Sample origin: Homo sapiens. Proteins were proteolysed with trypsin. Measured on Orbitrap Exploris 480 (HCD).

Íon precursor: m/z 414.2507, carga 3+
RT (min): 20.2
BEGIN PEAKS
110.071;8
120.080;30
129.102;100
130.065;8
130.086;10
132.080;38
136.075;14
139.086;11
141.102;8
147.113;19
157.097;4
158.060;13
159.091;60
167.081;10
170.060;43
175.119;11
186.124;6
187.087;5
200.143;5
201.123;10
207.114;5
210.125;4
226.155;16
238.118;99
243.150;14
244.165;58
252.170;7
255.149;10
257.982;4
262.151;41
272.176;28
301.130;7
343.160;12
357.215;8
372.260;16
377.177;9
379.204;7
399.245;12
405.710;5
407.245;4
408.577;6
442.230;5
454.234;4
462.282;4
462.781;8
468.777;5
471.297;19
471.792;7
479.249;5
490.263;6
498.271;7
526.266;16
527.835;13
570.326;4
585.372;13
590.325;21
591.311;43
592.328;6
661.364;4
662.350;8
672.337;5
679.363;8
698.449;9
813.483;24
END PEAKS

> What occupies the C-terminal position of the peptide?
The residue is lysine (K).

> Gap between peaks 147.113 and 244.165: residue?
Spacing 97.052 -> proline (P), residue mass 97.053.

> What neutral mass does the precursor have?
The neutral mass is 1239.730 Da, from (m/z − 1.00728) × 3.

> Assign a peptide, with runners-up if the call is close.
WIKDLNVKPK
Confidence: 0.99

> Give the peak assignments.
y1 147.113 | y2 244.165 | y3 372.260 | y5 585.372 | y6 698.449 | y7 813.483 | y7^2 407.245 | y8^2 471.297 | y9^2 527.835 | y1-18 129.102 | y1-17 130.086 | y2-18 226.155 | y8-18^2 462.282 | y8-17^2 462.781 | b4-17 526.266 | a2 272.176 | prec-17^3 408.577 | internal-DLN 343.160 | internal-IKD 357.215 | internal-DLNV 442.230 | immonium W 159.091

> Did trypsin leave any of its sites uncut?
Missed cleavage count: 1; located after K3.